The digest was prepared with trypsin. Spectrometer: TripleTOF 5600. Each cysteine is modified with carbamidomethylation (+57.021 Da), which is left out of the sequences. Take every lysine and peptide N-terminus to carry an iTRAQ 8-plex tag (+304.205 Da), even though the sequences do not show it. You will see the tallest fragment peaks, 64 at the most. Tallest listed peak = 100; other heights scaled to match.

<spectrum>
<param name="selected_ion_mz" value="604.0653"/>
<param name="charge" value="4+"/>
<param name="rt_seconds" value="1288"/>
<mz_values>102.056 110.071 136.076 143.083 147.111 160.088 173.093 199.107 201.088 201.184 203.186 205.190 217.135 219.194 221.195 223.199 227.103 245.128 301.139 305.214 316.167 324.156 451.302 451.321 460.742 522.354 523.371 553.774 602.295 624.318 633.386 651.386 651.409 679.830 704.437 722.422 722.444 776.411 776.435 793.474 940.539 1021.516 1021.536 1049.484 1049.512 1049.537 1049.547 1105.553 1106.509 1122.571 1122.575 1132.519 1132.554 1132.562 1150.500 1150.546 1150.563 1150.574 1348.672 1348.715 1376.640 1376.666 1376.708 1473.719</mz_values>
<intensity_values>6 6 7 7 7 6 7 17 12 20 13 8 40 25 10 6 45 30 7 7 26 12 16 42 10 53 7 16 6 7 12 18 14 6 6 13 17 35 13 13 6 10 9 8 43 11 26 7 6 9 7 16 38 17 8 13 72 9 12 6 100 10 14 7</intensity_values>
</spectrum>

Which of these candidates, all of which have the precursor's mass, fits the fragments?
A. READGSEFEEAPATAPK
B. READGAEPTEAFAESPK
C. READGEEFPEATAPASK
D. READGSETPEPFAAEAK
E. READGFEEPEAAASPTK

Choice D (READGSETPEPFAAEAK). Series b and y, matched ions: 4 for A, 2 for B, 2 for C, 13 for D and 2 for E.

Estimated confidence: very high, 99%
Assignments:
102.056 imm. E
305.214 intact tag
316.167 internal-PFA
324.156 internal-PEP
451.321 y(1)
460.742 b(6)^2+
522.354 y(2)
624.318 b(9)^2+
633.386 y(3)-H2O
651.409 y(3)
679.830 b(10)-H2O^2+
704.437 y(4)-H2O
722.444 y(4)
776.411 b(4)
776.435 y(5)-NH3
793.474 y(5)
940.539 y(6)
1049.512 b(7)
1122.575 a(8)
1132.554 b(8)-H2O
1150.563 b(8)
1348.672 a(10)
1376.666 b(10)
1473.719 b(11)